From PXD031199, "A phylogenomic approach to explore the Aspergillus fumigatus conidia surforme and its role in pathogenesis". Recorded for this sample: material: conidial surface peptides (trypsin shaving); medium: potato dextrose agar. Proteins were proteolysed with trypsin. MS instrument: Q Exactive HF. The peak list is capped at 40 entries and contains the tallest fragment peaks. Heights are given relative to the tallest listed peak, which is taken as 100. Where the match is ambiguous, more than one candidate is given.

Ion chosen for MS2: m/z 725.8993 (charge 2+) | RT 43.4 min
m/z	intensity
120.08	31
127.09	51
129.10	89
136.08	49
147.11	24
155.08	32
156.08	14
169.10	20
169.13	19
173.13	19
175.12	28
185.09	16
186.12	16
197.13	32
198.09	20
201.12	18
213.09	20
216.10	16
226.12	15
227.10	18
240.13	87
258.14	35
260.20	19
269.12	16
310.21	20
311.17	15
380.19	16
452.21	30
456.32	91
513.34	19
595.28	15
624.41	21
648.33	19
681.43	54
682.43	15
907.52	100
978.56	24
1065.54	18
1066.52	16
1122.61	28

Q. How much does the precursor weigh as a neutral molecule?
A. 1449.784 Da, i.e. (m/z − 1.00728) × 2.

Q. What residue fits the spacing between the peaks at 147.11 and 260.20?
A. Between the peaks lies a gap of 113.09, matching leucine or isoleucine (L/I), for which the residue mass is 113.08.

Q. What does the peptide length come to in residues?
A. Number of residues: 16.

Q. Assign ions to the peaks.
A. {"147.11": "y1 +K", "260.20": "y2 +I", "456.32": "y4 +PV", "624.41": "y6 +PA", "681.43": "y7 +G", "907.52": "y9 +PE", "978.56": "y10 +A", "1122.61": "y12 +GS", "258.14": "b3 +GSL", "129.10": "y1-H2O", "240.13": "b3-H2O", "311.17": "b4-H2O", "127.09": "internal GP-CO", "155.08": "internal GP", "169.10": "internal AP", "169.13": "internal PV-CO", "173.13": "internal SL-CO", "197.13": "internal PV", "198.09": "internal AGS-H2O", "201.12": "internal SL", "216.10": "internal AGS", "226.12": "internal GPA", "227.10": "internal PE", "310.21": "internal PVI", "452.21": "internal PEGPA"}

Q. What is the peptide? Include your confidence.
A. GSLAGSAPEGPAPVIK
Confidence in the match: 0.99

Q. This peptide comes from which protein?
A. Methyltransferase SirN-like protein (Aud_008739, A0A8E0R0W0, Aspergillus udagawae), residues 116 to 131.

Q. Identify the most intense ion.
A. The peak at m/z 907.52 is the ion y9, which here means the last 9 residues (PEGPAPVIK), charge 1+.